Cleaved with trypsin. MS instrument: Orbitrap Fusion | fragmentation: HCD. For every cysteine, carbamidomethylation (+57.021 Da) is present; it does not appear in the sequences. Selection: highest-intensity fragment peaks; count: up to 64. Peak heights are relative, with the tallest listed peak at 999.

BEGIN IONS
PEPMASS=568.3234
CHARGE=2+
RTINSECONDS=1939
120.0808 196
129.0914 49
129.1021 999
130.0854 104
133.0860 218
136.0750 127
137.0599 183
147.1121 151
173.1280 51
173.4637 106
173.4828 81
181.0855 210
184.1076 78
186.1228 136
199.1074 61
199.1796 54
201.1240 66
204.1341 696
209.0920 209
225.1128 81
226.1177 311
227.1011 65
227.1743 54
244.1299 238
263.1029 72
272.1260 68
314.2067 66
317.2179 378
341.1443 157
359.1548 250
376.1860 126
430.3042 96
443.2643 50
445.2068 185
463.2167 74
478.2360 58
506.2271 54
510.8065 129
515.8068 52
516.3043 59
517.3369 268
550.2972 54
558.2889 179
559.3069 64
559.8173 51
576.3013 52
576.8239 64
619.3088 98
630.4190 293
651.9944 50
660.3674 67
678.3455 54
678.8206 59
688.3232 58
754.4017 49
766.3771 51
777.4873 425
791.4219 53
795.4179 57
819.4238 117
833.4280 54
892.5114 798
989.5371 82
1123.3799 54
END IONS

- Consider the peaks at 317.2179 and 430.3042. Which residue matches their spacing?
  Gap of 113.0863 observed, consistent with residue mass 113.0841 for leucine or isoleucine (L/I).

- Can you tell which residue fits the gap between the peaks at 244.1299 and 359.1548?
  Delta = 115.0249; match: aspartate (D) (residue mass 115.0269).

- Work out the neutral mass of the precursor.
  The value is 1134.632 Da, the product of (m/z − 1.00728) and 2.

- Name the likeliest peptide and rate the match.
    DKDFLSLIGK: 0.99

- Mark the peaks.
  120.0808 → F immonium
129.1021 → y1-H2O
130.0854 → y1-NH3
147.1121 → y1
173.1280 → int(LS-CO)
186.1228 → y2-H2O
199.1796 → int(LI-CO)
201.1240 → int(LS)
204.1341 → y2
226.1177 → b2-H2O
227.1011 → b2-NH3
227.1743 → int(LI)
244.1299 → b2
263.1029 → int(DF)
314.2067 → int(LSL)
317.2179 → y3
341.1443 → b3-H2O
359.1548 → b3
376.1860 → int(DFL)
430.3042 → y4
463.2167 → int(DFLS)
506.2271 → b4
510.8065 → y9^2
517.3369 → y5
559.3069 → p-H2O^2
559.8173 → p-NH3^2
619.3088 → b5
630.4190 → y6
688.3232 → b6-H2O
777.4873 → y7
819.4238 → b7
892.5114 → y8
989.5371 → b9

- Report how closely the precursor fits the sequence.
  Computed m/z 568.3215, giving +3.3 ppm error.